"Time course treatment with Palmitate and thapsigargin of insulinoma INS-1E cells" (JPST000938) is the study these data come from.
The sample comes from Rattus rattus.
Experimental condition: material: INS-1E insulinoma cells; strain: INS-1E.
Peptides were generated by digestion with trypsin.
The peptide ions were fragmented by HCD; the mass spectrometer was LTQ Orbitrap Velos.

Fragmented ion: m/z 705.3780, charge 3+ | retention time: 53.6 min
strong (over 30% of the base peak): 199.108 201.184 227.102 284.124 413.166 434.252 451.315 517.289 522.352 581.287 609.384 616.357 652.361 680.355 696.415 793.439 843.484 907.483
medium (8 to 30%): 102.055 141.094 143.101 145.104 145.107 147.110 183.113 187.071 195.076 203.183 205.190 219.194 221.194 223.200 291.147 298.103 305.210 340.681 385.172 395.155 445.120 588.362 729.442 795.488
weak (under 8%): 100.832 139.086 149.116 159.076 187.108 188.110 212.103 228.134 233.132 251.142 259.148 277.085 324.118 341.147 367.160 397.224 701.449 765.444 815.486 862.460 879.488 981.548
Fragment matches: 451.32 (y1), 522.35 (y2), 609.38 (y3), 696.42 (y4), 795.49 (y5), 981.55 (y7), 434.25 (b1), 581.29 (b2), 680.36 (b3), 793.44 (b4), 907.48 (b5), 517.29 (b2-CH4SO), 616.36 (b3-CH4SO), 729.44 (b4-CH4SO), 843.48 (b5-CH4SO), 652.36 (a3), 765.44 (a4), 879.49 (a5), 159.08 (int(SA)), 187.07 (int(EG)), 187.11 (int(VS)), 199.11 (int(PE-CO)), 212.10 (int(NP)), 227.10 (int(PE)), 228.13 (int(LN)), 284.12 (int(PEG)), 341.15 (int(NPE)), 413.17 (int(PEGE)), 102.06 (imm E), 305.21 (intact tag)
Suggested sequence: [iTRAQ8plex]-EM[Oxidation]VLNPEGEVSSAK[iTRAQ8plex]
How sure: 0.99
Next best: nothing close
PTMs: an iTRAQ 8-plex tag on the N-terminus, oxidation on M2 and an iTRAQ 8-plex tag on K14
Mass error: -3.1 ppm
Matched intensity: 72%
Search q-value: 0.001